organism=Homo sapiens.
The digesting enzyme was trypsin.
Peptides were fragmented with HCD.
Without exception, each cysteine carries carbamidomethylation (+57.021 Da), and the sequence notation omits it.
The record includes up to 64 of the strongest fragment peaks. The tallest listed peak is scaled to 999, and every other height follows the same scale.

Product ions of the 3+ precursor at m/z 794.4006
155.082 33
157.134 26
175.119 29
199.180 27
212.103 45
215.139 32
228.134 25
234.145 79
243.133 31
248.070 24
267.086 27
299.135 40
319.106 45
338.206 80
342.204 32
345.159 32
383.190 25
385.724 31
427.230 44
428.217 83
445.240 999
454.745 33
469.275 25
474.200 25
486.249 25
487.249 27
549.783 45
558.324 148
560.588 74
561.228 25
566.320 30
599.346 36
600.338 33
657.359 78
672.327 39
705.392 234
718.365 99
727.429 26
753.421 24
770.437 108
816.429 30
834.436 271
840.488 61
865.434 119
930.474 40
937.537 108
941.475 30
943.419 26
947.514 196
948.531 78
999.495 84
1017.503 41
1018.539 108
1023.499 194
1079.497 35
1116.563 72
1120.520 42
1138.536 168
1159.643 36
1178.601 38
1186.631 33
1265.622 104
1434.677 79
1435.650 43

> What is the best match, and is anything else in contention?
[Carbamyl]-KLDSLGLCSVSCALEFIPNSK
Confidence: 0.99

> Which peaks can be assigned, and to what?
445.240  y4
834.436  y7
705.392  y6
947.514  y8
558.324  y5
770.437  b7
1018.539  y9
1265.622  y11
999.495  b9-H2O
428.217  y4-NH3
234.145  y2
1434.677  b13
657.359  b6
1116.563  b10
319.106  int. SCA
212.103  int. PN
549.783  b10-H2O^2
427.230  y4-H2O
1017.503  b9
930.474  b8
299.135  int. PNS
1178.601  y10
600.338  b5
345.159  int. CAL
215.139  int. LE-CO
385.724  b7^2
243.133  int. LE
816.429  y7-H2O
487.249  b4
474.200  int. CALE
383.190  b3-NH3
753.421  b7-NH3
248.070  int. CS

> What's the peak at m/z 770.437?
What appears at m/z 770.437 is b7, namely the first 7 residues (KLDSLGL), charge 1+.

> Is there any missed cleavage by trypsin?
It contains 1, located after K1.